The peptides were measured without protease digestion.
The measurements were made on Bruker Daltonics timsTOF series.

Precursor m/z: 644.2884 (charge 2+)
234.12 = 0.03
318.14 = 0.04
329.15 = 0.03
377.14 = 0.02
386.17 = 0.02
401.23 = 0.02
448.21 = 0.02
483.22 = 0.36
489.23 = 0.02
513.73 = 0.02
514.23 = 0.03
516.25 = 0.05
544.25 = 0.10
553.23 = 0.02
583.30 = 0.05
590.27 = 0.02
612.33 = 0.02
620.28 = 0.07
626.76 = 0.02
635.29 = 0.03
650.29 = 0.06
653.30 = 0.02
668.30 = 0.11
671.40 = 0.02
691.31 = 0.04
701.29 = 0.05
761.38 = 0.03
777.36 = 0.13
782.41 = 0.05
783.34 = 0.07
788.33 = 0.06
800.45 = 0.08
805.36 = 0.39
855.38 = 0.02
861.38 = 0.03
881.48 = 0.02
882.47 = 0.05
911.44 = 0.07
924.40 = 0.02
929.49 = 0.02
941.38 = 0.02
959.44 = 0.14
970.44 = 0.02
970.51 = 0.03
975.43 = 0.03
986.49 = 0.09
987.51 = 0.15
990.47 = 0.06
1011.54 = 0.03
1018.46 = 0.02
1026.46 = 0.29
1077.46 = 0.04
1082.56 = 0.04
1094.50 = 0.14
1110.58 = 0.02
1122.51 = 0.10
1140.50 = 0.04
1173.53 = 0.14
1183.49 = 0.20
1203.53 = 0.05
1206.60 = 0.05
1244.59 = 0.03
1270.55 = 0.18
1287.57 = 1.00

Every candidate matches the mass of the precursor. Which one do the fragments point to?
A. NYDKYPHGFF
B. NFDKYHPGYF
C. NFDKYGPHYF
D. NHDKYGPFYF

The answer is B, NFDKYHPGYF.

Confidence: firm
Identified fragments:
- a2, 234.12
- y2, 329.15
- b3, 377.14
- y3, 386.17
- y4, 483.22
- y8++, 513.73
- int DKYH, 544.25
- b9-NH3++, 553.23
- y5, 620.28
- prec-H2O++, 635.29
- b5-H2O, 650.29
- b5, 668.30
- a6, 777.36
- y6, 783.34
- b6-NH3, 788.33
- b6, 805.36
- y7, 911.44
- b8, 959.44
- y8, 1026.46
- a9, 1094.50
- b9, 1122.51
- y9, 1173.53
- prec, 1287.57